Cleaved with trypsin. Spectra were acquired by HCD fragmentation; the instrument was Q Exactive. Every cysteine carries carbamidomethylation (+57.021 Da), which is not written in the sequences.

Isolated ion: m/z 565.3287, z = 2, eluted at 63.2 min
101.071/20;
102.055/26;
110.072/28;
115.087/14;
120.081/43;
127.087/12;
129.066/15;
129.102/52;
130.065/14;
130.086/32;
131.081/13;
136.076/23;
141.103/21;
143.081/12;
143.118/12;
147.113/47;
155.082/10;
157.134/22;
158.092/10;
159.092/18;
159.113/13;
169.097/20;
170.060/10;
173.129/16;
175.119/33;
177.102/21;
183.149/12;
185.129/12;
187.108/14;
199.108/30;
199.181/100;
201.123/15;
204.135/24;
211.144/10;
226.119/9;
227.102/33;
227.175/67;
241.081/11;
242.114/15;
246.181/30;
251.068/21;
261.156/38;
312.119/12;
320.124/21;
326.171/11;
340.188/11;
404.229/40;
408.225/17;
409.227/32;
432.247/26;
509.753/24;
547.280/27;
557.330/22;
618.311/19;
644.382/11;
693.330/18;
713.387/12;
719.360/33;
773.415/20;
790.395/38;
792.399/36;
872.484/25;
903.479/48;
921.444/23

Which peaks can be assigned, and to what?
y1 (147.11), y2 (246.18), y4 (432.25), y6 (618.31), y7 (719.36), y8 (790.40), y9 (903.48), b2 (227.18), y1-H2O (129.10), y1-NH3 (130.09), a2 (199.18), immonium E (102.06)

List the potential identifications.
  ILLATAN(deam)GEVK (99%)

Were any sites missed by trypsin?
Zero.

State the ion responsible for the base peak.
m/z: 199.181 | Ion: a2 | Description: the first 2 residues (IL), charge 1+, minus CO

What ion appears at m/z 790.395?
Ion: y8. m/z: 790.395. Corresponds to the last 8 residues (ATANGEVK), charge 1+.

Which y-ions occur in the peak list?
y1, y2, y4, y6, y7, y8 and y9.